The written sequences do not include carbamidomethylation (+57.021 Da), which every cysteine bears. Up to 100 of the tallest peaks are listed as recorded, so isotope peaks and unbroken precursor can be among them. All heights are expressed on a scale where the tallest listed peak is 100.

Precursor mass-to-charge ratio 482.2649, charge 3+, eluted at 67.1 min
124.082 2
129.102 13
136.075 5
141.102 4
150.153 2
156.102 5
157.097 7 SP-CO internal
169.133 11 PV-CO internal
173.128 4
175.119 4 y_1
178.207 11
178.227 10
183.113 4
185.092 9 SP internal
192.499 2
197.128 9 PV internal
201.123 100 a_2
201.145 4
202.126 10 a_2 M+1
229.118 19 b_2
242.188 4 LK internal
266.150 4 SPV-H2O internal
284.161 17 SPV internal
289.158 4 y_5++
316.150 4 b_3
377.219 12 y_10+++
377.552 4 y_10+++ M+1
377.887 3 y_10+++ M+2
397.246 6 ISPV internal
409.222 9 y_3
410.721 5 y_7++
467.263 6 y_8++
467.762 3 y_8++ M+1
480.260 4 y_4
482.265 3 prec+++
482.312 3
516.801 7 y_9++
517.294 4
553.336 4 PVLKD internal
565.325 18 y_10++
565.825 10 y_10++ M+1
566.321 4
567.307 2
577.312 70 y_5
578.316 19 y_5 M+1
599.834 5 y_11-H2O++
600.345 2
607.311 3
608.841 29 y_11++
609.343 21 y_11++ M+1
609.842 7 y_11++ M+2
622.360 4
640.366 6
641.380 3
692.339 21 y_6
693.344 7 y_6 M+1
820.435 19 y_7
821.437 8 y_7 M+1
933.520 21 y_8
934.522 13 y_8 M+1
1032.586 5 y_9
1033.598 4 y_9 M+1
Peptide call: DISPVLKDPASFR (prob. 99%)
Modifications: none
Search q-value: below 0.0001
From protein: Adenine phosphoribosyltransferase (APRT, P07741)
Location: 28-40
Taxon: Homo sapiens
Precursor neutral mass: 1443.773 Da
Stretches of unproven order: D1-I2, S11-F12

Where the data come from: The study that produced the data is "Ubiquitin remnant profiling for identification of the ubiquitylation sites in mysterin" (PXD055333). Sample species: Homo sapiens. Sample details: strain: HEK293T; material: cells; genotype: mysterin RZ finger mutant (H4509A) overexpression; extract: K-ε-GG ubiquitin remnant peptide enrichment. Digestion was done with trypsin. Data were collected with HCD fragmentation on Orbitrap Fusion Lumos.